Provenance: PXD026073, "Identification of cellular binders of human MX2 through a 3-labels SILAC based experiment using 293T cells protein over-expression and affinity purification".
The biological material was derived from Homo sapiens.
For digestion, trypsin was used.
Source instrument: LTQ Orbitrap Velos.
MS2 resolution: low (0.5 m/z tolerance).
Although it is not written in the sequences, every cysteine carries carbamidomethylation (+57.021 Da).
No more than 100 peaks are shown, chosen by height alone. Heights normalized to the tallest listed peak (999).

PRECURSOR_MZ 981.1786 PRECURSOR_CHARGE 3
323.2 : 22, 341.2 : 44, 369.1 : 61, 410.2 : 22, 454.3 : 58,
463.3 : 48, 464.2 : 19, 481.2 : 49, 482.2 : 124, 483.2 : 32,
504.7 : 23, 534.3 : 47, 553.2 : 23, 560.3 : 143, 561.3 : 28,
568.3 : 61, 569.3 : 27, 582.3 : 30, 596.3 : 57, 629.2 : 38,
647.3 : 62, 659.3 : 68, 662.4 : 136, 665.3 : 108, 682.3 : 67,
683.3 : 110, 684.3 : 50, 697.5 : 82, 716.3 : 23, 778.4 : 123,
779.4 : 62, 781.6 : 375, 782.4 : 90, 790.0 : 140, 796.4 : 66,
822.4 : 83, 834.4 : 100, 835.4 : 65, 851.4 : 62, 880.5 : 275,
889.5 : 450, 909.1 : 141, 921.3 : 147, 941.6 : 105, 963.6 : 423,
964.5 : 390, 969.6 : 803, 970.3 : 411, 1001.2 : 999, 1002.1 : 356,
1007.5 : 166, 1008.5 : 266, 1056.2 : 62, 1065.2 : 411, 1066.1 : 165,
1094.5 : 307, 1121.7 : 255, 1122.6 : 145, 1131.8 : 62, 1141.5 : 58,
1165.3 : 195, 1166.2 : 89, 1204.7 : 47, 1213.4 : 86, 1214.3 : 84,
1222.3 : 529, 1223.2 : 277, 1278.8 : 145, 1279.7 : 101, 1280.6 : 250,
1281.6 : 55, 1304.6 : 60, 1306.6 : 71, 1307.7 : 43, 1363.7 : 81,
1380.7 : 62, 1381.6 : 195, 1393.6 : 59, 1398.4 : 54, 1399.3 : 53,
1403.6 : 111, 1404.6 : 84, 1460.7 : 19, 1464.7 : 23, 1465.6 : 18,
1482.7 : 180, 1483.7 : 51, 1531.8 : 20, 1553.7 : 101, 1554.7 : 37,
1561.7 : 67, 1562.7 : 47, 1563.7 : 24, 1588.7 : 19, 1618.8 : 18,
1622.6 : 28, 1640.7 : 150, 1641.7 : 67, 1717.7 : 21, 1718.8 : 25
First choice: QGSLINSLKPSGPTPASGQLSSGDKASGTAK, confident, 99%
Modifications: none
Monoisotopic mass: 2940.5152 Da
Organism: Homo sapiens
Precursor neutral mass: 2940.514 Da
Peaks accounted for: 369.1 -> b(4)-NH3, 463.3 -> y(5), 464.2 -> y(5) isotope, 481.2 -> b(5)-H2O, 482.2 -> b(5)-NH3, 483.2 -> b(5)-NH3 isotope, 534.3 -> y(6), 596.3 -> b(6)-NH3, 662.4 -> y(7), 682.3 -> b(7)-H2O, 683.3 -> b(7)-NH3, 684.3 -> b(7)-NH3 isotope, 697.5 -> y(15)^2, 781.6 -> y(17)^2, 796.4 -> b(8)-NH3, 834.4 -> y(9), 835.4 -> y(9) isotope, 880.5 -> y(19)^2, 909.1 -> y(20)^2 or b(29)^3, 921.3 -> y(10), 941.6 -> b(9), 1001.2 -> y(22)^2, 1008.5 -> y(11), 1065.2 -> y(23)^2, 1121.7 -> y(12) or y(24)^2, 1165.3 -> y(25)^2, 1204.7 -> b(25)^2, 1222.3 -> y(26)^2, 1278.8 -> y(27)^2, 1306.6 -> y(14), 1307.7 -> y(14) isotope, 1363.7 -> b(14)-NH3, 1380.7 -> b(14), 1393.6 -> y(15), 1460.7 -> b(15)-NH3, 1464.7 -> y(16), 1465.6 -> y(16) isotope, 1531.8 -> b(16)-NH3, 1561.7 -> y(17), 1562.7 -> y(17) isotope, 1618.8 -> b(17)-NH3